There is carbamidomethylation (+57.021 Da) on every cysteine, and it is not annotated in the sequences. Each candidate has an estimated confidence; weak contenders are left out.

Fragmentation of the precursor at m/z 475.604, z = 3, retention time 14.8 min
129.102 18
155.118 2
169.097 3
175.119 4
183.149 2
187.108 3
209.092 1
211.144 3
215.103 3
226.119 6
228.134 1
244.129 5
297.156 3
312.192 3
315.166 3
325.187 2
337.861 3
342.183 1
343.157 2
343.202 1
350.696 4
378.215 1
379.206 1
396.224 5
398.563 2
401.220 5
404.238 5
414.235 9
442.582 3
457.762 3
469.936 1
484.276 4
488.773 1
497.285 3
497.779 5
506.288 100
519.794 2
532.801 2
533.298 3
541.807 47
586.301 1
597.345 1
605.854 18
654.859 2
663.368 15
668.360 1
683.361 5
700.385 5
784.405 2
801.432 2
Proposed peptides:
1) VDKAPLTPTGNRR (confidence 99%)
Share of listed intensity explained: 86%
Cleavages seen: 8 of 12
Assigned peaks:
| m/z | ion |
|---|---|
| 169.097 | int AP |
| 175.119 | y1 |
| 183.149 | int PL-CO |
| 187.108 | a2 |
| 211.144 | int PL |
| 215.103 | b2 |
| 244.129 | int DK |
| 312.192 | int PLT |
| 315.166 | int DKA |
| 325.187 | b3-H2O |
| 342.183 | y6-NH3²⁺ |
| 343.202 | b3 |
| 350.696 | y6²⁺ |
| 396.224 | b4-H2O |
| 401.220 | y7²⁺ |
| 404.238 | y11³⁺ |
| 414.235 | b4 |
| 442.582 | y12³⁺ |
| 457.762 | y8²⁺ |
| 484.276 | y4-H2O |
| 497.285 | y9-H2O²⁺ |
| 497.779 | y9-NH3²⁺ |
| 506.288 | y9²⁺ |
| 532.801 | y10-H2O²⁺ |
| 533.298 | y10-NH3²⁺ |
| 541.807 | y10²⁺ |
| 586.301 | y5-NH3 |
| 597.345 | y11-NH3²⁺ |
| 605.854 | y11²⁺ |
| 654.859 | y12-NH3²⁺ |
| 663.368 | y12²⁺ |
| 683.361 | y6-NH3 |
| 700.385 | y6 |
| 784.405 | y7-NH3 |
| 801.432 | y7 |

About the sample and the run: Conditions of this sample: run type: standard. Precursors were fragmented using HCD. Source: synthetic peptides.